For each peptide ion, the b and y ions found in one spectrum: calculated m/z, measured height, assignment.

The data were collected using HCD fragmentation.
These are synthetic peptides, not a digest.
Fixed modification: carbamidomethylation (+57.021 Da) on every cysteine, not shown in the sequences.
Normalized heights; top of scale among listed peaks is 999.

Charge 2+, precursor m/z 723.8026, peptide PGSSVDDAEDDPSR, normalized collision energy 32
    155.08;204 (b2)
    175.12;246 (y1)
    242.11;224 (b3)
    329.15;108 (b4)
    359.20;999 (y3)
    428.21;64 (b5)
    474.23;101 (y4)
    543.24;154 (b6)
    658.27;65 (b7)
    718.30;68 (y6)
    789.34;262 (y7)
    858.35;79 (b9)
    904.36;201 (y8)
    973.37;85 (b10)
    1019.39;449 (y9)
    1088.40;220 (b11)
    1118.46;107 (y10)
    1292.52;115 (y12)
    1349.55;262 (y13)

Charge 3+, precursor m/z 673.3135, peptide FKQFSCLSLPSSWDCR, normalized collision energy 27
    175.12;85 (y1)
    276.17;30 (b2)
    335.15;154 (y2)
    450.18;60 (y3)
    454.19;651 (y7²⁺)
    456.23;25 (b7²⁺)
    499.74;43 (b8²⁺)
    510.73;40 (y8²⁺)
    556.28;26 (b9²⁺)
    636.26;54 (y4)
    638.33;23 (b5)
    691.84;19 (b12²⁺)
    723.29;117 (y5)
    798.36;30 (b6)
    810.32;216 (y6)
    907.37;999 (y7)
    911.44;53 (b7)
    998.48;127 (b8)
    1020.46;31 (y8)
    1107.49;23 (y9)
    1111.56;165 (b9)

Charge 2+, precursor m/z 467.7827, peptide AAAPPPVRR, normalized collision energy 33
    143.08;222 (b2)
    175.12;254 (y1)
    214.12;121 (b3)
    312.70;284 (y5²⁺)
    361.23;999 (y6²⁺)
    396.75;333 (y7²⁺)
    624.39;242 (y5)
    721.45;164 (y6)

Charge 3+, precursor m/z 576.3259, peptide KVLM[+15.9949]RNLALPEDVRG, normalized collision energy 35
    228.17;36 (b2)
    232.14;25 (y2)
    322.70;5 (b5²⁺)
    331.21;999 (y3)
    336.67;364 (y6²⁺)
    341.25;10 (b3)
    379.72;31 (b6²⁺)
    393.21;19 (y7²⁺)
    436.26;59 (b7²⁺)
    446.24;102 (y4)
    471.78;169 (b8²⁺)
    528.32;73 (b9²⁺)
    575.28;99 (y5)
    576.85;23 (b10²⁺)
    620.34;14 (y11²⁺)
    672.33;690 (y6)
    693.86;23 (y12²⁺)
    698.88;15 (b12²⁺)
    750.40;120 (y13²⁺)
    758.43;9 (b6)
    785.42;111 (y7)
    799.94;67 (y14²⁺)
    856.45;51 (y8)
    871.52;8 (b7)
    942.56;38 (b8)
    969.54;10 (y9)
    1055.64;32 (b9)
    1083.58;13 (y10)

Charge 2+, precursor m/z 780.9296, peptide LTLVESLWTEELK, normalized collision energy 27
    147.11;104 (y1)
    215.14;370 (b2)
    260.20;97 (y2)
    328.22;197 (b3)
    389.24;33 (y3)
    427.29;159 (b4)
    518.28;68 (y4)
    556.33;111 (b5)
    617.32;48 (y10²⁺)
    619.33;251 (y5)
    643.37;66 (b6)
    673.86;80 (y11²⁺)
    805.41;470 (y6)
    918.49;202 (y7)
    942.53;38 (b8)
    1005.53;633 (y8)
    1134.57;999 (y9)
    1233.64;529 (y10)
    1346.72;321 (y11)
    1447.77;38 (y12)

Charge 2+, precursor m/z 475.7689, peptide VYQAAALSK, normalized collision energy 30
    147.11;385 (y1)
    234.14;200 (y2)
    263.14;347 (b2)
    344.70;43 (y7²⁺)
    347.23;100 (y3)
    391.20;89 (b3)
    418.27;115 (y4)
    426.23;114 (y8²⁺)
    489.30;206 (y5)
    560.34;725 (y6)
    604.31;48 (b6)
    688.40;999 (y7)
    851.46;354 (y8)

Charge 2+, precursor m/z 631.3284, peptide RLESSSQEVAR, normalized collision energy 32
    175.12;999 (y1)
    246.16;86 (y2)
    270.19;88 (b2)
    345.22;590 (y3)
    394.70;48 (b7²⁺)
    399.24;394 (b3)
    459.22;284 (b8²⁺)
    474.27;46 (y4)
    486.27;36 (b4)
    508.75;61 (b9²⁺)
    544.27;55 (b10²⁺)
    573.30;93 (b5)
    602.33;192 (y5)
    660.33;126 (b6)
    689.36;76 (y6)
    776.39;96 (y7)
    788.39;206 (b7)
    863.42;473 (y8)
    917.43;935 (b8)
    992.46;284 (y9)
    1016.50;333 (b9)
    1087.54;472 (b10)
    1105.55;533 (y10)

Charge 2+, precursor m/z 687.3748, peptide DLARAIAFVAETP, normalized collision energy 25
    116.07;890 (y1)
    217.12;737 (y2)
    229.12;20 (b2)
    300.16;135 (b3)
    346.16;50 (y3)
    356.21;8 (b7²⁺)
    417.20;48 (y4)
    429.75;164 (b8²⁺)
    456.26;20 (b4)
    479.28;802 (b9²⁺)
    514.80;999 (b10²⁺)
    516.27;30 (y5)
    527.29;20 (b5)
    579.32;471 (b11²⁺)
    629.84;781 (b12²⁺)
    640.38;174 (b6)
    663.33;11 (y6)
    711.41;196 (b7)
    734.37;5 (y7)
    858.48;440 (b8)
    957.55;699 (b9)
    1028.59;392 (b10)
    1157.63;604 (b11)
    1258.68;608 (b12)

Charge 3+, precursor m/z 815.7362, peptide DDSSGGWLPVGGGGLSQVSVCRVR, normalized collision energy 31
    175.12;55 (y1)
    231.06;49 (b2)
    274.19;9 (y2)
    318.09;17 (b3)
    519.17;18 (b6)
    545.79;7 (y9²⁺)
    590.32;5 (y4)
    659.36;13 (y12²⁺)
    687.87;20 (y13²⁺)
    689.39;8 (y5)
    705.25;39 (b7)
    716.38;107 (y14²⁺)
    765.91;34 (y15²⁺)
    814.44;999 (y16²⁺)
    818.33;30 (b8)
    870.98;242 (y17²⁺)
    964.02;57 (y18²⁺)
    992.53;66 (y19²⁺)
    1021.04;87 (y20²⁺)
    1064.56;35 (y21²⁺)
    1108.07;11 (y22²⁺)